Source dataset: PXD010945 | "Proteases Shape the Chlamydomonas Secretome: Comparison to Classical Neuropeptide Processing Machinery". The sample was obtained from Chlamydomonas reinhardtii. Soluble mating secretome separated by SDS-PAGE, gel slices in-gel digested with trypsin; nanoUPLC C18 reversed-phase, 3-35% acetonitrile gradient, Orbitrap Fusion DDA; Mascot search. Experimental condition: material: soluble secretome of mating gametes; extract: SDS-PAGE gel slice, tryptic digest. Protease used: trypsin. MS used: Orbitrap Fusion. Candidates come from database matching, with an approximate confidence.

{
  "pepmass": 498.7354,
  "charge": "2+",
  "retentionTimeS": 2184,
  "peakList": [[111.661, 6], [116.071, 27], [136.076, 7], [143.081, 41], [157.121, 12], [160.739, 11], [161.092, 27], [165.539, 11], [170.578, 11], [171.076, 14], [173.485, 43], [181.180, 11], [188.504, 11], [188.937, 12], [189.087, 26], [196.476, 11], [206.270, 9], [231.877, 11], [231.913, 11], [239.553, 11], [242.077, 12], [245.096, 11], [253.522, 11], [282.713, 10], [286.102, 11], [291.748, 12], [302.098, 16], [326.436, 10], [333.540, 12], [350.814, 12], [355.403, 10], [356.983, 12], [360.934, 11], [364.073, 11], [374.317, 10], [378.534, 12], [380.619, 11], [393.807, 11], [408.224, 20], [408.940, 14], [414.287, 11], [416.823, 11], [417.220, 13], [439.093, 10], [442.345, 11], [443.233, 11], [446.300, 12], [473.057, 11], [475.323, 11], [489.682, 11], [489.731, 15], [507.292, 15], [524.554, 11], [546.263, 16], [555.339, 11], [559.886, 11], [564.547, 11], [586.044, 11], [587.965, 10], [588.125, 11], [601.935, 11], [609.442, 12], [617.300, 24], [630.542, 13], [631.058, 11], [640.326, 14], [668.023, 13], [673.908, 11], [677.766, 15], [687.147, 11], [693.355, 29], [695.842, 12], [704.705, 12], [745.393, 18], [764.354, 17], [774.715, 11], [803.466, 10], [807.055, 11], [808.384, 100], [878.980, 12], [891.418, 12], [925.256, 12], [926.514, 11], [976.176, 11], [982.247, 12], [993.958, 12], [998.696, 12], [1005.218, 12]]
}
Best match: STDGEVNFK - fairly confident
PTMs: none | Monoisotopic mass: 995.4560 Da | Precursor mass error: +0.3 ppm | Cleavages seen: 4 of 8 | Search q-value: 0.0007 | Protein match: Ubiquitin-like domain-containing protein (CHLRE_16g662550v5, A0A2K3CTM7) | Position in protein: 15-23 | Protein's organism: Chlamydomonas reinhardtii | Measured neutral mass: 995.456 Da
Matched peaks: a2 at 161.092; b2-H2O at 171.076; b2 at 189.087; b3-H2O at 286.102; internal-DGE at 302.098; y3 at 408.224; prec-H2O++ at 489.731; y4 at 507.292; y6 at 693.355; y7 at 808.384; y8-H2O at 891.418